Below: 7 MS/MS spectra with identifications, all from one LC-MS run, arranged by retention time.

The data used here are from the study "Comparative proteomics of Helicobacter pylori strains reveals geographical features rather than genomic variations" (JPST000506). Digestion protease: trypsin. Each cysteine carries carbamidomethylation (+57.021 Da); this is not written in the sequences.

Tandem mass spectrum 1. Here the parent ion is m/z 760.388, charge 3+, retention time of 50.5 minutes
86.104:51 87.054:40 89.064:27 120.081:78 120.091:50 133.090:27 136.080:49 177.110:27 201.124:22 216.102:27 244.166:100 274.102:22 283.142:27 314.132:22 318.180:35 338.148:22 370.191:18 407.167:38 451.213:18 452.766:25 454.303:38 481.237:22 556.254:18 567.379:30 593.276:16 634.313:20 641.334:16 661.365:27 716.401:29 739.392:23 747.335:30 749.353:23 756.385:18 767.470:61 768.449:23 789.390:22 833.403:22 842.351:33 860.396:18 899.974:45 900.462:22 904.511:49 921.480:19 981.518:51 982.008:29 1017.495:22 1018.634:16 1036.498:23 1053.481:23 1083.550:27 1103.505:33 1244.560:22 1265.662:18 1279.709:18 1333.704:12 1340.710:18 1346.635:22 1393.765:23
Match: LGFYENYLDFIHAELPLPK, 0.99
Observed mass: 2278.142 Da | Order not fixed by the main ion series: G2-F3, E5-L8, D9-I11, A13-E14, P16-L17, P18-K19
Interpreted peaks:
86.104 51 unknown
87.054 40 Imm-N
89.064 27 unknown
120.081 78 Imm-F
120.091 50 unknown
133.090 27 unknown
136.080 49 unknown
177.110 27 unknown
201.124 22 unknown
216.102 27 unknown
244.166 100 y2
274.102 22 unknown
283.142 27 unknown
314.132 22 unknown
318.180 35 b3
338.148 22 int. HAE
370.191 18 unknown
407.167 38 unknown
451.213 18 unknown
452.766 25 y8²⁺
454.303 38 y4
481.237 22 b4
556.254 18 unknown
567.379 30 y5
593.276 16 unknown
634.313 20 unknown
641.334 16 unknown
661.365 27 unknown
716.401 29 unknown
739.392 23 unknown
747.335 30 unknown
749.353 23 unknown
756.385 18 unknown
767.470 61 y7
768.449 23 unknown
789.390 22 unknown
833.403 22 unknown
842.351 33 unknown
860.396 18 unknown
899.974 45 y15²⁺
900.462 22 unknown
904.511 49 y8
921.480 19 unknown
981.518 51 y16²⁺
982.008 29 unknown
1017.495 22 unknown
1018.634 16 unknown
1036.498 23 unknown
1053.481 23 unknown
1083.550 27 y18²⁺
1103.505 33 unknown
1244.560 22 b10-H2O
1265.662 18 unknown
1279.709 18 y11
1333.704 12 unknown
1340.710 18 unknown
1346.635 22 unknown
1393.765 23 unknown

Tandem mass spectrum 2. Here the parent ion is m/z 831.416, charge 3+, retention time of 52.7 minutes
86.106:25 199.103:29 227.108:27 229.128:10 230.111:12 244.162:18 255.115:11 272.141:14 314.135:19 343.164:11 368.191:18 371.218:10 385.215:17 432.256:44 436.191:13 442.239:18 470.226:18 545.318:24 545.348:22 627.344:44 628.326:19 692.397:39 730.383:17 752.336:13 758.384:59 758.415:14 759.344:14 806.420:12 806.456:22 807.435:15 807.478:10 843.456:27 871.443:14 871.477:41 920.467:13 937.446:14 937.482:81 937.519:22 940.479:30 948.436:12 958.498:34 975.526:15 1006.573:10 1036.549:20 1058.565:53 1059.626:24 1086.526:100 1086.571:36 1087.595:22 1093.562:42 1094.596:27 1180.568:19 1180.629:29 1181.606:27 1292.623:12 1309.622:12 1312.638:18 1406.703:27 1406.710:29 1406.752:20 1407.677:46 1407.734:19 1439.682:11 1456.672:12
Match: DRLLEMISQPESGVMNFLSVAR, 0.99
Observed mass: 2491.226 Da | Order not fixed by the main ion series: D1-L3, L4-E5, P10-E11, S19-R22
Interpreted peaks:
86.106 25 unknown
199.103 29 unknown
227.108 27 unknown
229.128 10 y2-NH3
230.111 12 unknown
244.162 18 unknown
255.115 11 unknown
272.141 14 unknown
314.135 19 int. PES
343.164 11 unknown
368.191 18 b3-NH3
371.218 10 unknown
385.215 17 b3
432.256 44 y4
436.191 13 unknown
442.239 18 unknown
470.226 18 int. PESGV
545.318 24 unknown
545.348 22 y5
627.344 44 b5
628.326 19 unknown
692.397 39 y6
730.383 17 unknown
752.336 13 unknown
758.384 59 b6
758.415 14 unknown
759.344 14 unknown
806.420 12 unknown
806.456 22 y7
807.435 15 unknown
807.478 10 unknown
843.456 27 unknown
871.443 14 unknown
871.477 41 b7
920.467 13 y8-NH3
937.446 14 unknown
937.482 81 y8
937.519 22 unknown
940.479 30 b8-H2O
948.436 12 unknown
958.498 34 b8
975.526 15 unknown
1006.573 10 unknown
1036.549 20 y9
1058.565 53 a9
1059.626 24 unknown
1086.526 100 unknown
1086.571 36 b9
1087.595 22 unknown
1093.562 42 y10
1094.596 27 unknown
1180.568 19 unknown
1180.629 29 y11
1181.606 27 unknown
1292.623 12 y12-NH3
1309.622 12 unknown
1312.638 18 b11
1406.703 27 unknown
1406.710 29 y13
1406.752 20 unknown
1407.677 46 unknown
1407.734 19 unknown
1439.682 11 b13-NH3
1456.672 12 unknown

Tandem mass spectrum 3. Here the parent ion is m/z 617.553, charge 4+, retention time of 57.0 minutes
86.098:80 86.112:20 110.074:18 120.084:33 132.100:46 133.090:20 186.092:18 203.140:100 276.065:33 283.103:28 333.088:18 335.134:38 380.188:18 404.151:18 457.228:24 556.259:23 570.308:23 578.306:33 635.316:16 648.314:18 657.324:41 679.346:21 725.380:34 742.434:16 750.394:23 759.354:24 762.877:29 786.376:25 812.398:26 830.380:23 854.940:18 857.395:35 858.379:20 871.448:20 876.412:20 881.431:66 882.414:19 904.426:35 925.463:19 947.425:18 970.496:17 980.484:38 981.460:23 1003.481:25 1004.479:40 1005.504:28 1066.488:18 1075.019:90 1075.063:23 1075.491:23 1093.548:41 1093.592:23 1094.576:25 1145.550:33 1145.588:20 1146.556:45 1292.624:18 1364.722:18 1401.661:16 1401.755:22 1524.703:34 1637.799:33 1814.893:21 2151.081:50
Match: AAGSSLSGQAICDGVLVMATHFFK, 0.90
Observed mass: 2466.183 Da | Order not fixed by the main ion series: A1-Q9, D13-V15, H21-K24
Interpreted peaks:
86.098 80 Imm-L/I
86.112 20 unknown
110.074 18 Imm-H
120.084 33 unknown
132.100 46 unknown
133.090 20 unknown
186.092 18 unknown
203.140 100 unknown
276.065 33 unknown
283.103 28 unknown
333.088 18 int. CDG
335.134 38 unknown
380.188 18 unknown
404.151 18 unknown
457.228 24 unknown
556.259 23 unknown
570.308 23 unknown
578.306 33 y4
635.316 16 unknown
648.314 18 unknown
657.324 41 unknown
679.346 21 y5
725.380 34 unknown
742.434 16 unknown
750.394 23 y6
759.354 24 b9
762.877 29 y13²⁺
786.376 25 unknown
812.398 26 b10-H2O
830.380 23 unknown
854.940 18 y15²⁺
857.395 35 unknown
858.379 20 unknown
871.448 20 unknown
876.412 20 unknown
881.431 66 y7
882.414 19 unknown
904.426 35 unknown
925.463 19 b11-H2O
947.425 18 unknown
970.496 17 unknown
980.484 38 y8
981.460 23 unknown
1003.481 25 unknown
1004.479 40 unknown
1005.504 28 unknown
1066.488 18 unknown
1075.019 90 unknown
1075.063 23 unknown
1075.491 23 unknown
1093.548 41 unknown
1093.592 23 y9
1094.576 25 unknown
1145.550 33 unknown
1145.588 20 unknown
1146.556 45 unknown
1292.624 18 unknown
1364.722 18 y12
1401.661 16 unknown
1401.755 22 unknown
1524.703 34 unknown
1637.799 33 y14
1814.893 21 unknown
2151.081 50 unknown

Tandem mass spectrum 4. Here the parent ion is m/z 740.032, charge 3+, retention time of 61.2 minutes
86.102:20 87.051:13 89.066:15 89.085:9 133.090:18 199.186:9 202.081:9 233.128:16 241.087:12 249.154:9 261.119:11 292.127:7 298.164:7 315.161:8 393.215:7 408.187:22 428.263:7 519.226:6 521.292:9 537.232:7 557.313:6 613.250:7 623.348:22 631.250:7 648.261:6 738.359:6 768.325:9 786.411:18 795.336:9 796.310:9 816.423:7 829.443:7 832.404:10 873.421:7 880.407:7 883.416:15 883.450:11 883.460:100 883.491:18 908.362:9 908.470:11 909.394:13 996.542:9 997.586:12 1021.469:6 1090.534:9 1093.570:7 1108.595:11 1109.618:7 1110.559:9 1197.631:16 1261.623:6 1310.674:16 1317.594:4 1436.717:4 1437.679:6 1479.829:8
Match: EEEPYFLISNLPYYIATR, 0.90
From protein: Ribosomal RNA small subunit methyltransferase A (rsmA, O25972) | Residues: 92-109 | Observed mass: 2217.074 Da | Order not fixed by the main ion series: E1-Y5, F6-I8, S9-N10, Y14-R18
Interpreted peaks:
86.102 20 unknown
87.051 13 unknown
89.066 15 unknown
89.085 9 unknown
133.090 18 unknown
199.186 9 unknown
202.081 9 unknown
233.128 16 unknown
241.087 12 unknown
249.154 9 unknown
261.119 11 unknown
292.127 7 unknown
298.164 7 unknown
315.161 8 unknown
393.215 7 unknown
408.187 22 int. PYF
428.263 7 unknown
519.226 6 unknown
521.292 9 unknown
537.232 7 int. EPYF
557.313 6 unknown
613.250 7 unknown
623.348 22 y5
631.250 7 unknown
648.261 6 b5
738.359 6 unknown
768.325 9 unknown
786.411 18 y6
795.336 9 unknown
796.310 9 unknown
816.423 7 unknown
829.443 7 unknown
832.404 10 unknown
873.421 7 unknown
880.407 7 unknown
883.416 15 unknown
883.450 11 unknown
883.460 100 y7
883.491 18 unknown
908.362 9 unknown
908.470 11 unknown
909.394 13 unknown
996.542 9 y8
997.586 12 unknown
1021.469 6 b8
1090.534 9 unknown
1093.570 7 y9-NH3
1108.595 11 unknown
1109.618 7 unknown
1110.559 9 unknown
1197.631 16 y10
1261.623 6 unknown
1310.674 16 unknown
1317.594 4 unknown
1436.717 4 unknown
1437.679 6 unknown
1479.829 8 unknown

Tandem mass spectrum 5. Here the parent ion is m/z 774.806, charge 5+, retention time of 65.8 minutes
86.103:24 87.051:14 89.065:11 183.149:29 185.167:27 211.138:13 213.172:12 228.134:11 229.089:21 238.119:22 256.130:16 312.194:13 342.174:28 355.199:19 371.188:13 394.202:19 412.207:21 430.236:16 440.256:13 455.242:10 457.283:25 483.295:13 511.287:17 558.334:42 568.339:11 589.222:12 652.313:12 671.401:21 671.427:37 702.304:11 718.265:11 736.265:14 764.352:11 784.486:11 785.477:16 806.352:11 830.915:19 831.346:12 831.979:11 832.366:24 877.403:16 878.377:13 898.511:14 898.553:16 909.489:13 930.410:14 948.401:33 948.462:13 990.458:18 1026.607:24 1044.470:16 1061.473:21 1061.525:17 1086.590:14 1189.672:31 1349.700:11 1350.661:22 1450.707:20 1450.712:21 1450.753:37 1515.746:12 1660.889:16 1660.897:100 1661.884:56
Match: LVESFDDAAILNNLLAPSAVGVPITCYQNIITGPRK, 0.90
Observed mass: 3868.994 Da | Order not fixed by the main ion series: L1-D7, A9-I10, L11-L14, L15-V22, P23-I24, N29-I30, G33-K36
Interpreted peaks:
86.103 24 unknown
87.051 14 unknown
89.065 11 unknown
183.149 29 unknown
185.167 27 a2
211.138 13 unknown
213.172 12 unknown
228.134 11 int. AVG
229.089 21 unknown
238.119 22 int. APS-H2O
256.130 16 int. APS
312.194 13 int. PIT
342.174 28 unknown
355.199 19 int. PSAV
371.188 13 unknown
394.202 19 unknown
412.207 21 unknown
430.236 16 unknown
440.256 13 y4-NH3
455.242 10 unknown
457.283 25 y4
483.295 13 unknown
511.287 17 int. PSAVGV
558.334 42 y5
568.339 11 unknown
589.222 12 unknown
652.313 12 unknown
671.401 21 unknown
671.427 37 y6
702.304 11 unknown
718.265 11 unknown
736.265 14 unknown
764.352 11 unknown
784.486 11 unknown
785.477 16 unknown
806.352 11 b7
830.915 19 unknown
831.346 12 unknown
831.979 11 unknown
832.366 24 unknown
877.403 16 b8
878.377 13 unknown
898.511 14 unknown
898.553 16 y8
909.489 13 unknown
930.410 14 b9-H2O
948.401 33 unknown
948.462 13 unknown
990.458 18 unknown
1026.607 24 y9
1044.470 16 unknown
1061.473 21 unknown
1061.525 17 b10
1086.590 14 unknown
1189.672 31 y10
1349.700 11 y11
1350.661 22 unknown
1450.707 20 unknown
1450.712 21 unknown
1450.753 37 y12
1515.746 12 b14
1660.889 16 y14
1660.897 100 unknown
1661.884 56 unknown

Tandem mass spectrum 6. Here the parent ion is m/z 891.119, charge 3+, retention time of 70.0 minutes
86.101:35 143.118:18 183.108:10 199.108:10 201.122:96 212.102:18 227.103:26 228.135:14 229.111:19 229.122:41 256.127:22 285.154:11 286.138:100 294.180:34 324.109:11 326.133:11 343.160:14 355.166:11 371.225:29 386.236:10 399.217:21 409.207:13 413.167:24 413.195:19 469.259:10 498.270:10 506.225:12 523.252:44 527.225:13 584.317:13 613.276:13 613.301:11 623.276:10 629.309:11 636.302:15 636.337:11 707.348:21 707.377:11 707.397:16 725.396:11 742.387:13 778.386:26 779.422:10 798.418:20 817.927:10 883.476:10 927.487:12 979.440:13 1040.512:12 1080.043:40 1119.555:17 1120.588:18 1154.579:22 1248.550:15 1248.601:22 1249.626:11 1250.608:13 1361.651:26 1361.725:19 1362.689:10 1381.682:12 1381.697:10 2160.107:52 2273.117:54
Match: DLNINPEWISKIENLNAALNDFK, 0.90
From protein: CagA (cagA, Q9F225) | Residues: 733-755 | Observed mass: 2670.335 Da | Order not fixed by the main ion series: D1-L2, I4-K11, E13-A17, F22-K23
Interpreted peaks:
86.101 35 unknown
143.118 18 unknown
183.108 10 unknown
199.108 10 unknown
201.122 96 a2
212.102 18 unknown
227.103 26 unknown
228.135 14 unknown
229.111 19 unknown
229.122 41 b2
256.127 22 unknown
285.154 11 unknown
286.138 100 unknown
294.180 34 y2
324.109 11 unknown
326.133 11 b3-NH3
343.160 14 b3
355.166 11 unknown
371.225 29 unknown
386.236 10 unknown
399.217 21 unknown
409.207 13 y3
413.167 24 unknown
413.195 19 unknown
469.259 10 unknown
498.270 10 unknown
506.225 12 y4-NH3
523.252 44 y4
527.225 13 int. NPEW
584.317 13 unknown
613.276 13 unknown
613.301 11 int. PEWIS
623.276 10 unknown
629.309 11 unknown
636.302 15 unknown
636.337 11 y5
707.348 21 unknown
707.377 11 y6
707.397 16 unknown
725.396 11 unknown
742.387 13 unknown
778.386 26 b7-H2O
779.422 10 unknown
798.418 20 unknown
817.927 10 unknown
883.476 10 unknown
927.487 12 unknown
979.440 13 unknown
1040.512 12 unknown
1080.043 40 unknown
1119.555 17 unknown
1120.588 18 unknown
1154.579 22 unknown
1248.550 15 unknown
1248.601 22 y11
1249.626 11 unknown
1250.608 13 unknown
1361.651 26 unknown
1361.725 19 y12
1362.689 10 unknown
1381.682 12 unknown
1381.697 10 unknown
2160.107 52 unknown
2273.117 54 unknown

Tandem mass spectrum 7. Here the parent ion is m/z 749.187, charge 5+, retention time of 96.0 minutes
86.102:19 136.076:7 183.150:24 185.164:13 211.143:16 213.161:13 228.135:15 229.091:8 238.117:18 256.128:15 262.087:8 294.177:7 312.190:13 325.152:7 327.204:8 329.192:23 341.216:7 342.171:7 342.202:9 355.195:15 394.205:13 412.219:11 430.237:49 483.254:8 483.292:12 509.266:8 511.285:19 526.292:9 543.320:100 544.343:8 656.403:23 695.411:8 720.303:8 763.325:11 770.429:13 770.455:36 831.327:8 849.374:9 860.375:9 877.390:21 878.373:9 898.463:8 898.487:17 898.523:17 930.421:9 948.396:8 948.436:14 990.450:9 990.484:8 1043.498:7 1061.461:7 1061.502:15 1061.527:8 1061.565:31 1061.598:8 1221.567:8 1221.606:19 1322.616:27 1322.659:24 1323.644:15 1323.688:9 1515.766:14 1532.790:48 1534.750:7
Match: LVESFDDAAILNNLLAPSAVGVPITCYQNIITGPR, 0.90
Observed mass: 3740.899 Da | Order not fixed by the main ion series: L1-V2, S4-A8, L11-L14, L15-V22, P23-I24, G33-R35
Interpreted peaks:
86.102 19 unknown
136.076 7 Imm-Y
183.150 24 int. PI-CO
185.164 13 a2
211.143 16 int. PI
213.161 13 b2
228.135 15 int. LN
229.091 8 int. NN
238.117 18 int. APS-H2O
256.128 15 int. APS
262.087 8 int. TC
294.177 7 unknown
312.190 13 int. PIT
325.152 7 unknown
327.204 8 int. AVGV
329.192 23 y3
341.216 7 int. ILN
342.171 7 unknown
342.202 9 b3
355.195 15 int. PSAV
394.205 13 unknown
412.219 11 int. PSAVG
430.237 49 y4
483.254 8 unknown
483.292 12 unknown
509.266 8 unknown
511.285 19 int. PSAVGV
526.292 9 y5-NH3
543.320 100 y5
544.343 8 unknown
656.403 23 y6
695.411 8 unknown
720.303 8 unknown
763.325 11 unknown
770.429 13 unknown
770.455 36 y7
831.327 8 unknown
849.374 9 unknown
860.375 9 unknown
877.390 21 b8
878.373 9 unknown
898.463 8 unknown
898.487 17 unknown
898.523 17 y8
930.421 9 b9-H2O
948.396 8 unknown
948.436 14 b9
990.450 9 unknown
990.484 8 unknown
1043.498 7 b10-H2O
1061.461 7 unknown
1061.502 15 unknown
1061.527 8 b10
1061.565 31 y9
1061.598 8 unknown
1221.567 8 unknown
1221.606 19 y10
1322.616 27 unknown
1322.659 24 y11
1323.644 15 unknown
1323.688 9 unknown
1515.766 14 b14
1532.790 48 y13
1534.750 7 unknown